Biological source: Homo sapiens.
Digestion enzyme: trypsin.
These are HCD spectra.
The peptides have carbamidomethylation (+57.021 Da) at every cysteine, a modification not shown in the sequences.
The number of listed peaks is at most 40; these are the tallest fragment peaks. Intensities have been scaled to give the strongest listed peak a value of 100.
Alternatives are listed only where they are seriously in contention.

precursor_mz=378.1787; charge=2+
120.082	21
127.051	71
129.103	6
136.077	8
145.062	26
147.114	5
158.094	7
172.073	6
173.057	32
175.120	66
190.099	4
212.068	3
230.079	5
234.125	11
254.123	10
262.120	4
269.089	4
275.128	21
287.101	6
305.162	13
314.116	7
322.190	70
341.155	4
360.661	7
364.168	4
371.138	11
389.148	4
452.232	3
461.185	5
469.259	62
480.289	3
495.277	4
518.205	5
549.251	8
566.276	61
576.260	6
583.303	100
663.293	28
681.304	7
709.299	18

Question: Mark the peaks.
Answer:
  175.120 y1 +R
  322.190 y2 +F
  469.259 y3 +F
  583.303 y4 +N
  173.057 b2 +GD
  287.101 b3 +N
  158.094 y1-NH3
  305.162 y2-NH3
  452.232 y3-NH3
  566.276 y4-NH3
  681.304 y5-NH3
  341.155 y5-NH3++
  269.089 b3-H2O
  145.062 a2
  230.079 int. DN
  234.125 int. NF-CO
  262.120 int. NF
  120.082 imm. F

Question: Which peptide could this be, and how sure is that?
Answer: GDNFFR
Estimated confidence: 95%

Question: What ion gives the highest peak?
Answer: m/z 583.303 is identified as y4, representing the last 4 residues (NFFR), charge 1+.

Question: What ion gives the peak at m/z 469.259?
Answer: Peak m/z 469.259 -> y3: the last 3 residues (FFR), charge 1+.

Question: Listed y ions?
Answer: y1, y2, y3 and y4.

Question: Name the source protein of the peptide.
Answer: Cysteine-rich protein 2-binding protein (KAT14, Q9H8E8), residues 98 to 103.